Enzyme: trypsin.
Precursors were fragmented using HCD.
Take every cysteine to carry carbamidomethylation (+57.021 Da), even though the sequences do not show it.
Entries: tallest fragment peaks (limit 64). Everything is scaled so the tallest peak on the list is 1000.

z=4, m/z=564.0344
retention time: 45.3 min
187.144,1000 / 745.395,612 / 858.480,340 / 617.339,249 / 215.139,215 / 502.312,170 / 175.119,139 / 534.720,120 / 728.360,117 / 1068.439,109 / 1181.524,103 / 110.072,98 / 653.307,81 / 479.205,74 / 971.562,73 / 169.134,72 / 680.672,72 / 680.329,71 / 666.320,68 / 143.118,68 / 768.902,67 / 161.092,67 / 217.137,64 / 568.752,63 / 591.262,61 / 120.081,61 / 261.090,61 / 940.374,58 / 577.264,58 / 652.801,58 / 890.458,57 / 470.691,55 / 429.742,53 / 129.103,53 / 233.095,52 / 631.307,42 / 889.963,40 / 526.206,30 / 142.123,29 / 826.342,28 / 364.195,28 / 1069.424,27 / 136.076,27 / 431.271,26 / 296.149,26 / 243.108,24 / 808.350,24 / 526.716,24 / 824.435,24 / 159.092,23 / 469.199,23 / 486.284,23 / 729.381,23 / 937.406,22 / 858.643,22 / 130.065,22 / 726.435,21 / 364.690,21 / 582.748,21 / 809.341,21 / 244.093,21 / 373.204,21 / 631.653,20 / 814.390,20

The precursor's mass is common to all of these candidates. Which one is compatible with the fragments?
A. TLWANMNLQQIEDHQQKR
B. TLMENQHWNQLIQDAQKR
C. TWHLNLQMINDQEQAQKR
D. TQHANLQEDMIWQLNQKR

B.

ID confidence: firm
Ion assignments:
| m/z | ion |
|---|---|
| 175.119 | y1 |
| 431.271 | y3 |
| 502.312 | y4 |
| 617.339 | y5 |
| 745.395 | y6 |
| 373.204 | y6^2 |
| 858.480 | y7 |
| 429.742 | y7^2 |
| 971.562 | y8 |
| 486.284 | y8^2 |
| 768.902 | y12^2 |
| 889.963 | y14^2 |
| 680.329 | y16^3 |
| 215.139 | b2 |
| 728.360 | y6-17 |
| 364.195 | y6-18^2 |
| 364.690 | y6-17^2 |
| 568.752 | b9-18^2 |
| 187.144 | a2 |
| 233.095 | int(ME-28) |
| 243.108 | int(NQ) |
| 244.093 | int(EN) |
| 261.090 | int(ME) |
| 110.072 | imm(H) |
| 159.092 | imm(W) |
| 890.458 | y14^2 13C |